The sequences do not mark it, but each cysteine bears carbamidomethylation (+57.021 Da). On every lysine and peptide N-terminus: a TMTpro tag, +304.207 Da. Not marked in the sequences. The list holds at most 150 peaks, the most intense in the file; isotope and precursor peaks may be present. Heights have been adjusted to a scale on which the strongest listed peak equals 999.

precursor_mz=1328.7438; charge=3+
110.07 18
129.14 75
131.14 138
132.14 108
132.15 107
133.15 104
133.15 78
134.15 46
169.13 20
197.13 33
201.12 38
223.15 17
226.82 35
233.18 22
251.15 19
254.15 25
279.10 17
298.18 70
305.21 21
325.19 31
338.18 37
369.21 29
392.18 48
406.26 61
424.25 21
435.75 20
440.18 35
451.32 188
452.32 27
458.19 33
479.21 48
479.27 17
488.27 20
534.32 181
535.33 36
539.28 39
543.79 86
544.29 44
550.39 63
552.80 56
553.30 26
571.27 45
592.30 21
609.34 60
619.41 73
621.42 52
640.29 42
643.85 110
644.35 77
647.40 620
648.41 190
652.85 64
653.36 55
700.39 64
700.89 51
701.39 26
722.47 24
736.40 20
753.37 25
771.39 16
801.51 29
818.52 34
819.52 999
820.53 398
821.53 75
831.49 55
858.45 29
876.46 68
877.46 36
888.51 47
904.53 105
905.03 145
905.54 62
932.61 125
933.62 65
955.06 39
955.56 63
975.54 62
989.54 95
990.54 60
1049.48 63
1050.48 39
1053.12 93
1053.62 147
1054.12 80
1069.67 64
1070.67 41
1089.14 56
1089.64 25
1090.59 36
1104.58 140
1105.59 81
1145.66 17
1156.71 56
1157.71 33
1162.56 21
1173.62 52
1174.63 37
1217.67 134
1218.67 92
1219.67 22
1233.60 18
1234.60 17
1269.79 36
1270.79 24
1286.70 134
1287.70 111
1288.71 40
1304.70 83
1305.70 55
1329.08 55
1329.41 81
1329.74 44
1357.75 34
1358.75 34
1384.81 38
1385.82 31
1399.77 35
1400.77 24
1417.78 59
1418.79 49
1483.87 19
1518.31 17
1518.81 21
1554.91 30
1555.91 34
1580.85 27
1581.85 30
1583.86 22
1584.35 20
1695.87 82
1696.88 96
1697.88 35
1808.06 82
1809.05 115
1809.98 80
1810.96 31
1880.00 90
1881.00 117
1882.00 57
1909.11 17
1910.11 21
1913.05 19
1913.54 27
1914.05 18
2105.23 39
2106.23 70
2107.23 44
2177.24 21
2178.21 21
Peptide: TQLPSGSELSLYDIAPVTPGVAVDLSHIPTAVK [99%]
Molecular formula: C168[13C]14H297N39[15N]4O55
Calculated monoisotopic mass: 3983.2116 Da
Error: -0.5 ppm
Share of listed intensity explained: 77%
Precursor neutral mass: 3983.210 Da
Peaks accounted for: 110.07 (immonium H); 129.14 (tag reporter); 131.14 (tag reporter); 132.14 (tag reporter); 132.15 (tag reporter); 133.15 (tag reporter); 133.15 (tag reporter); 134.15 (tag reporter); 169.13 (internal PV-28); 197.13 (internal PV); 201.12 (internal LS); 223.15 (internal HI-28); 251.15 (internal HI); 254.15 (internal PGV); 279.10 (internal YD); 298.18 (internal LPS); 305.21 (intact tag); 325.19 (internal PGVA); 338.18 (internal LSH); 369.21 (internal APVT); 392.18 (internal LYD); 406.26 (b1); 424.25 (internal PGVAV); 451.32 (y1); 452.32 (y1 iso1); 458.19 (internal PSGSE); 479.21 (internal SLYD); 534.32 (b2); 535.33 (b2 iso1); 539.28 (internal PGVAVD); 550.39 (y2); 571.27 (internal PSGSEL); 619.41 (a3); 621.42 (y3); 647.40 (b3); 648.41 (b3 iso1); 722.47 (y4); 801.51 (y5-18); 819.52 (y5); 820.53 (y5 iso1); 821.53 (y5 iso2); 831.49 (b5); 888.51 (b6); 904.53 (y15^2+); 905.03 (y15^2+ iso1); 905.54 (y15^2+ iso2); 932.61 (y6); 933.62 (y6 iso1); 955.06 (y16^2+); 955.56 (y16^2+ iso1); 975.54 (b7); 1053.12 (y18^2+); 1053.62 (y18^2+ iso1); 1054.12 (y18^2+ iso2); 1069.67 (y7); 1070.67 (y7 iso1); 1104.58 (b8); 1105.59 (b8 iso1); 1217.67 (b9); 1218.67 (b9 iso1); 1219.67 (b9 iso2); 1269.79 (y9); 1270.79 (y9 iso1); 1286.70 (b10-18); 1287.70 (b10-18 iso1); 1288.71 (b10-18 iso2); 1304.70 (b10); 1305.70 (b10 iso1); 1384.81 (y10); 1385.82 (y10 iso1); 1399.77 (b11-18); 1400.77 (b11-18 iso1); 1417.78 (b11); 1418.79 (b11 iso1); 1483.87 (y11); 1554.91 (y12); 1555.91 (y12 iso1); 1580.85 (b12); 1581.85 (b12 iso1); 1695.87 (b13); 1696.88 (b13 iso1); 1697.88 (b13 iso2); 1808.06 (y15); 1809.05 (y15 iso1); 1880.00 (b15); 1881.00 (b15 iso1); 1882.00 (b15 iso2); 1909.11 (y16); 1910.11 (y16 iso1); 2105.23 (y18); 2106.23 (y18 iso1); 2107.23 (y18 iso2)

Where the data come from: Enzymatic digestion was performed using trypsin. Data acquired on Orbitrap Fusion Lumos.